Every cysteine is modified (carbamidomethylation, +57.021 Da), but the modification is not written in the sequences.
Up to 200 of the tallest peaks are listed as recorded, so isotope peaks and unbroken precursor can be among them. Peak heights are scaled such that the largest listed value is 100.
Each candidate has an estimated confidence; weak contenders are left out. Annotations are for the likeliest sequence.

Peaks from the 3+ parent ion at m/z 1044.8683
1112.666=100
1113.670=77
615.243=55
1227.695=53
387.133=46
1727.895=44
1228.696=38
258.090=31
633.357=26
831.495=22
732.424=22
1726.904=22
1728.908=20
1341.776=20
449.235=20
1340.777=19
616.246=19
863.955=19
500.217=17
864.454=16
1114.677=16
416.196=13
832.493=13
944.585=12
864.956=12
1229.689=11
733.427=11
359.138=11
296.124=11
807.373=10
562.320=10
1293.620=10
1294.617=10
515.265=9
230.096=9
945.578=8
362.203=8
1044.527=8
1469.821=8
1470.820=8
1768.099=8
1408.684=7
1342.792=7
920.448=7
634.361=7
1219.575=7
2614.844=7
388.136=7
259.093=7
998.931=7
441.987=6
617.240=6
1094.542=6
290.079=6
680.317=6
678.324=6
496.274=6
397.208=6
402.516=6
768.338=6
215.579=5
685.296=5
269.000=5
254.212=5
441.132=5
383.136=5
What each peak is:
y3 +SQK	362.203
y4 +S	449.235
y5 +L	562.320
y6 +A	633.357
y7 +V	732.424
y8 +V	831.495
y9 +L	944.585
y11 +PA	1112.666
y12 +D	1227.695
y13 +I	1340.777
y14 +E	1469.821
y16 +PC	1726.904
y16 2+	863.955
b4	416.196
b5 +V	515.265
b6 +Y	678.324
b7 +E	807.373
b8 +L	920.448
b13	1293.620
b12-NH3	1219.575
internal PC-CO	230.096
internal PC	258.090
internal CE	290.079
internal PCE	387.133
internal IDPA	397.208
internal LPCE	500.217
internal PCEID	615.243
internal PC M+1	259.093
internal PCE M+1	388.136
internal PCEID M+1	616.246
y6 M+1	634.361
y7 M+1	733.427
y8 M+1	832.493
y16 2+ M+1	864.454
y16 2+ M+2	864.956
y11 M+1	1113.670
y11 M+2	1114.677
y12 M+1	1228.696
y12 M+2	1229.689
b13 M+1	1294.617
y13 M+1	1341.776
y14 M+1	1470.820
y16 M+1	1727.895
y16 M+2	1728.908
Sequence: VAMNVYELSSAAGLPCEIDPALVVALSSQK (0.99)
Modified residues: only the fixed ones; Formula: C137H226N34O45S2; Mass error: -1.7 ppm; Explained intensity: 86%; Bond coverage: 18 of 29; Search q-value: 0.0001

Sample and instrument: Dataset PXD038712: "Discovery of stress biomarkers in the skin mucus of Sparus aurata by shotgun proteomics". In terms of species, the sample is from Sparus aurata. Sample conditions: material: skin mucus; treatment: hypoxia. Protease used: trypsin. Tandem mass spectra were obtained on Q Exactive.